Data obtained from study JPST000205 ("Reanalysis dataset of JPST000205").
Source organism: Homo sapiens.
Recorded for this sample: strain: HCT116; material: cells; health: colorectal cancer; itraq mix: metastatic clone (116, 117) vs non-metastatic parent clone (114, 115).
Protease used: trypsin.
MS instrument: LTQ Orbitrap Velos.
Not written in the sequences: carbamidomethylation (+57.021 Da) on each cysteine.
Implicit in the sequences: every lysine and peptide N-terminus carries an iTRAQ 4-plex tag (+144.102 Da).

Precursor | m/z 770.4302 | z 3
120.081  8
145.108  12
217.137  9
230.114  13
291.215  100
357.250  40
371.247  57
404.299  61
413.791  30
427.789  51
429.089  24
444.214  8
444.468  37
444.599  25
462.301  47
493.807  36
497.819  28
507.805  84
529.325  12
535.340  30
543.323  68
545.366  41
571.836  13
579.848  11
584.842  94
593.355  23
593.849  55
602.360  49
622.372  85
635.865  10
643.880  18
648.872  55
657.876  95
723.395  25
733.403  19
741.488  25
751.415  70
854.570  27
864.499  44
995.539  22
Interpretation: AGKPVICATQMLESMIK
Match probability: 99%
Theoretical neutral mass: 2308.2682 Da
Precursor error: +0.2 ppm
Backbone bonds with an ion: 13 of 16
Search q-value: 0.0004
Observed mass: 2308.269 Da
Annotation: 145.11 is intact tag; 230.11 is TQ internal; 291.22 is y1; 371.25 is b5^2; 404.30 is y2; 427.79 is b6^2; 507.81 is b7^2; 535.34 is y3; 543.32 is b8^2; 545.37 is b3; 584.84 is b9-H2O^2; 593.85 is b9^2; 622.37 is y4; 648.87 is b10-H2O^2; 657.88 is b10^2; 723.40 is b11^2; 733.40 is y5-H2O; 741.49 is b5; 751.42 is y5; 854.57 is b6; 864.50 is y6; 995.54 is y7